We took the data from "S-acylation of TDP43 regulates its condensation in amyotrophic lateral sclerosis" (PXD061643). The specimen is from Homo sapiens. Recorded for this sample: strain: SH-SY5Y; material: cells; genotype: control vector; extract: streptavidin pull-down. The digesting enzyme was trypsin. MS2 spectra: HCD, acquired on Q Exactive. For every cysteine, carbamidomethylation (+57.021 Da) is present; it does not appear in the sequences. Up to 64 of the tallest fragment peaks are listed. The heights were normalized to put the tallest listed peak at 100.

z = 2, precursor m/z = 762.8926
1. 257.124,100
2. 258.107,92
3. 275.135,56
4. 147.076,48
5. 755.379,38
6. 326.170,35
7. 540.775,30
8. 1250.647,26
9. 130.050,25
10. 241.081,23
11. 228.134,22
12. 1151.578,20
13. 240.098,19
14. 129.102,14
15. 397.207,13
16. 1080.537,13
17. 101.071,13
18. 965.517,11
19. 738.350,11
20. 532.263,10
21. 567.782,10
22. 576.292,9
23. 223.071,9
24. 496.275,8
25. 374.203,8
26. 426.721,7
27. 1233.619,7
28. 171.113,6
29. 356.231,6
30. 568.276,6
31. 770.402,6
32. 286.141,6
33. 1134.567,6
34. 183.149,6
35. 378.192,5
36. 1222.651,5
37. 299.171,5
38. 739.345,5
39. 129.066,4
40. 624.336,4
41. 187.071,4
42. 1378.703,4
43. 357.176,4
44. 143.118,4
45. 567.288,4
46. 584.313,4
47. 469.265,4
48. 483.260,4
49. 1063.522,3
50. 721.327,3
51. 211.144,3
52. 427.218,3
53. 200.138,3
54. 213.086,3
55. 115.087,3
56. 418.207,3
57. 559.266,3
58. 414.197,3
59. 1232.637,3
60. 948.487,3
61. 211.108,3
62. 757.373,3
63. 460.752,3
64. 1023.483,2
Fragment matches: 101.071 -> immonium Q, 129.066 -> y1-H2O, 130.050 -> y1-NH3, 143.118 -> AV-CO internal, 147.076 -> y1, 171.113 -> AV internal, 183.149 -> PL-CO internal, 187.071 -> DA internal, 200.138 -> b2, 211.144 -> PL internal, 228.134 -> VQ internal, 257.124 -> y2-H2O, 258.107 -> y2-NH3, 275.135 -> y2, 286.141 -> DAV internal, 299.171 -> AVQ internal, 326.170 -> PLD internal, 356.231 -> b4, 357.176 -> y3-NH3, 374.203 -> y3, 378.192 -> b8 2+, 397.207 -> PLDA internal, 414.197 -> DAVQ internal, 418.207 -> b9-NH3 2+, 426.721 -> b9 2+, 483.260 -> b10 2+, 496.275 -> PLDAV internal, 532.263 -> b11-NH3 2+, 540.775 -> b11 2+, 567.288 -> b6-NH3, 567.782 -> b12-NH3 2+, 576.292 -> b12 2+, 584.313 -> b6, 624.336 -> PLDAVQ internal, 738.350 -> b8-NH3, 755.379 -> b8, 770.402 -> y7, 948.487 -> b10-NH3, 965.517 -> b10, 1063.522 -> b11-NH3, 1080.537 -> b11, 1151.578 -> b12, 1222.651 -> a13, 1232.637 -> b13-H2O, 1233.619 -> b13-NH3, 1250.647 -> b13, 1378.703 -> b14
Plausible peptides:
#1 KAGVNNGNPLDAVQQ - confident
Mods: none | Formula: C63H105N21O23 | Mass error: +0.9 ppm | Protein's organism: Streptomyces avidinii | Observed mass: 1523.771 Da | Order not fixed by the main ion series: K1-A2, G3-V4, G7-N8